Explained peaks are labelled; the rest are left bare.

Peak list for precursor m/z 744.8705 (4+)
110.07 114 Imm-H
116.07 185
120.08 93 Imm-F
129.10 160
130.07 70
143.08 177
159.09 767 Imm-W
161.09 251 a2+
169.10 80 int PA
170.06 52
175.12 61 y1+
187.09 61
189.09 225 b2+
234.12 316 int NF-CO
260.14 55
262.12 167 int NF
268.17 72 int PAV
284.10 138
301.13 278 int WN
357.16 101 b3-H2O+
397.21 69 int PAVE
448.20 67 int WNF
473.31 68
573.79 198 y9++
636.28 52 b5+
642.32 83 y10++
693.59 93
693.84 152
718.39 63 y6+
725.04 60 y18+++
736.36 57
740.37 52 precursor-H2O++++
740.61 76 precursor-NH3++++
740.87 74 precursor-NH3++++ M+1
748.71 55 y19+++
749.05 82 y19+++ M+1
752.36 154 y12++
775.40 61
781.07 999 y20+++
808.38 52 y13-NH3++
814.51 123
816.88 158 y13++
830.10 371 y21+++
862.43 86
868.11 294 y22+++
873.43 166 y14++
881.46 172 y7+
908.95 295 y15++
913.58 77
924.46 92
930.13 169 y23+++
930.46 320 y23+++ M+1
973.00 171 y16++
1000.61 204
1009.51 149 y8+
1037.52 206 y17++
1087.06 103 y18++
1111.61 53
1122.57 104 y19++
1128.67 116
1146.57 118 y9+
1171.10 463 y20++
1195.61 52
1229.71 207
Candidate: STWNFPAVEKAIEGYHHQYAEVIMR (99%)
Modified residues: none
Formula: C136H198N36O38S
Theoretical neutral mass: 2975.4388 Da
Precursor error: +4.7 ppm
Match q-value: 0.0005
From protein: Coenzyme F420 hydrogenase subunit alpha (fruA, Q6LXG9)
Termini: one end was not made by the enzyme
Residues whose order the peaks leave open: S1-T2, G14-Y15, A20-M24

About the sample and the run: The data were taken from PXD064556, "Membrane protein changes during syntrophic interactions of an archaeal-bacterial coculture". The study's record names Nitratidesulfovibrio vulgaris str. Hildenborough and Methanococcus maripaludis S2. Digested with trypsin. Acquired on Orbitrap Exploris 480 with HCD.